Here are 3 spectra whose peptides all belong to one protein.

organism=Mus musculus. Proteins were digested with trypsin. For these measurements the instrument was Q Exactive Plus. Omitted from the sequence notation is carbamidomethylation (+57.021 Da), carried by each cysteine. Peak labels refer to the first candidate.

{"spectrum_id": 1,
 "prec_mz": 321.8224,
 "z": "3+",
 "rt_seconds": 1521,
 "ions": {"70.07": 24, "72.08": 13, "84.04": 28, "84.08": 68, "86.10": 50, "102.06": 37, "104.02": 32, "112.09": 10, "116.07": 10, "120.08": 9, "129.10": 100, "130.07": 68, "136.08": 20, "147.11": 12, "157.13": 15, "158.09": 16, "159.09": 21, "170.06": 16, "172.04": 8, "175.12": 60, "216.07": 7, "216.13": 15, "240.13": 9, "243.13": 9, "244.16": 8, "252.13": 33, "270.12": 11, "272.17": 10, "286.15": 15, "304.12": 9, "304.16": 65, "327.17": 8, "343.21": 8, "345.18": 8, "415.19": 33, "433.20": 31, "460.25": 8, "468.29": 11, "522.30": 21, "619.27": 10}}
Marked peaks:
mz,ion
175.12,y1 +R
304.16,y2 +E
433.20,y3 +E
216.13,b2 +SK
345.18,b3 +E
158.09,y1-NH3
286.15,y2-H2O
415.19,y3-H2O
327.17,b3-H2O
84.04,immonium E-H2O
84.08,immonium K-NH3
102.06,immonium E
112.09,immonium R-NH3
159.09,immonium W
Sequence: SKEWEER
Est. probability: 99%

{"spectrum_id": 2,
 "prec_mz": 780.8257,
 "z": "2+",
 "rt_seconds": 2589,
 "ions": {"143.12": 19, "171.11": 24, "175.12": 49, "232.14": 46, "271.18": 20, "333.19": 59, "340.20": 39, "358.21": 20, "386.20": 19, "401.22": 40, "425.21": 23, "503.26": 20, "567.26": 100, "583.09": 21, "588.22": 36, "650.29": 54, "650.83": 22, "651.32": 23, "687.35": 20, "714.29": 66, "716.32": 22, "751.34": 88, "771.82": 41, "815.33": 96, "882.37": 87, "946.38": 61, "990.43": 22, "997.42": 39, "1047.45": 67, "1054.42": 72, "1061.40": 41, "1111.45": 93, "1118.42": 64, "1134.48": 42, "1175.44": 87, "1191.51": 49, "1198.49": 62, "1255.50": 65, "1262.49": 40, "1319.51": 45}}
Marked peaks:
mz,ion
175.12,y1 +R
232.14,y2 +G
333.19,y3 +T
567.26,y5 +SM(+15.99)
714.29,y6 +M(+15.99)
815.33,y7 +T
946.38,y8 +M
1061.40,y9 +D
1118.42,y10 +G
1175.44,y11 +G
588.22,y11++
1262.49,y12 +S
1319.51,y13 +G
386.20,b5
503.26,y5-CH4SO
650.29,y6-CH4SO
751.34,y7-CH4SO
882.37,y8-CH4SO
1054.42,y10-CH4SO
1111.45,y11-CH4SO
1255.50,y13-CH4SO
425.21,b6-H2O
358.21,a5
771.82,precursor-H2O++
143.12,GL-CO internal
171.11,GL internal
Sequence: AGLGSGGDMTM(+15.99)SM(+15.99)TGR
Est. probability: 99%

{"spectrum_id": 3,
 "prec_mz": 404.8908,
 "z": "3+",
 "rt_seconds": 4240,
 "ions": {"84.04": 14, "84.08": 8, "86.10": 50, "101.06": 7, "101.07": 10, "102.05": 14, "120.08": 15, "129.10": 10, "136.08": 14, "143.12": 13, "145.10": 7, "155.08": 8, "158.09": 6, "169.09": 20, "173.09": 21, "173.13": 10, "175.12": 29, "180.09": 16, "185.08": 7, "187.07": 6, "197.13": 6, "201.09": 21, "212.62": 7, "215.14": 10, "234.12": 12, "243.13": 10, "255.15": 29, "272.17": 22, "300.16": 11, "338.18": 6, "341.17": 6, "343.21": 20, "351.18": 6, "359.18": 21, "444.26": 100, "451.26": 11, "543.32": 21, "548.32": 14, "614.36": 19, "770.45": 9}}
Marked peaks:
mz,ion
175.12,y1 +R
272.17,y2 +P
343.21,y3 +A
444.26,y4 +T
543.32,y5 +V
614.36,y6 +A
770.45,y8 +GV
201.09,b2 +AE
158.09,y1-NH3
255.15,y2-NH3
173.09,a2
187.07,EG internal
215.14,EL-CO internal
243.13,EL internal
300.16,LEG internal
84.04,immonium E-H2O
86.10,immonium L/I
102.05,immonium E
Sequence: AELEGVAVTAPR
Est. probability: 99%

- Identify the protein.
  Coiled-coil domain-containing protein 9 (Ccdc9, Q8VC31).

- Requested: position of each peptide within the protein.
  AELEGVAVTAPR (45-56), SKEWEER (151-157), AGLGSGGDMTMSMTGR (242-257).

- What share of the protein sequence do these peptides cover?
  35 of 543 residues (6%).